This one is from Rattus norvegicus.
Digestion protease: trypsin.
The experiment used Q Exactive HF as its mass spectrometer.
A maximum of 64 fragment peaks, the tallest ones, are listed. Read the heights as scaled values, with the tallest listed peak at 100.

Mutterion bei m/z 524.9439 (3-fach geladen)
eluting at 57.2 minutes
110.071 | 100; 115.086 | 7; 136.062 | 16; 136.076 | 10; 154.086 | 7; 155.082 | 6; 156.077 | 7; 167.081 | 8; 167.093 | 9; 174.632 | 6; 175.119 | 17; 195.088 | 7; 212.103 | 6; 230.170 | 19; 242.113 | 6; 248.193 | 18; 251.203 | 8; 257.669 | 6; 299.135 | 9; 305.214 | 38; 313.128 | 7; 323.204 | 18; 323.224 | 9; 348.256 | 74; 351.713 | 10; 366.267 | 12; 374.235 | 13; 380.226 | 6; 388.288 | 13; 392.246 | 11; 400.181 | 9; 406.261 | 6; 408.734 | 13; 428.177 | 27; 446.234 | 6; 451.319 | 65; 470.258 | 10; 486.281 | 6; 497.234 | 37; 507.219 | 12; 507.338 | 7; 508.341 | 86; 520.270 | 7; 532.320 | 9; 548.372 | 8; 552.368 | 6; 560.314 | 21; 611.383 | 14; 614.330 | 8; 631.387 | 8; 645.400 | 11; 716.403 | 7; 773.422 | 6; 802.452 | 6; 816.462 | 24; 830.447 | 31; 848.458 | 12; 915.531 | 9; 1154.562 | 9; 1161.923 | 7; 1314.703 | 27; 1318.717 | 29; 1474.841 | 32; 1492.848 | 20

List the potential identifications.
[TMTpro]-S[Phospho]WVGGGHGK[TMTpro] (0.99)

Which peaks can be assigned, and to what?
451.319 = y1, 508.341 = y2, 645.400 = y3, 323.204 = y3 2+, 351.713 = y4 2+, 380.226 = y5 2+, 816.462 = y6, 408.734 = y6 2+, 915.531 = y7, 560.314 = b2-H3PO4, 716.403 = b4-H3PO4, 773.422 = b5-H3PO4, 830.447 = b6-H3PO4, 110.071 = Imm-H, 305.214 = cleaved tag

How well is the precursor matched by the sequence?
Calculated m/z 524.9442 implies an error of -0.5 ppm.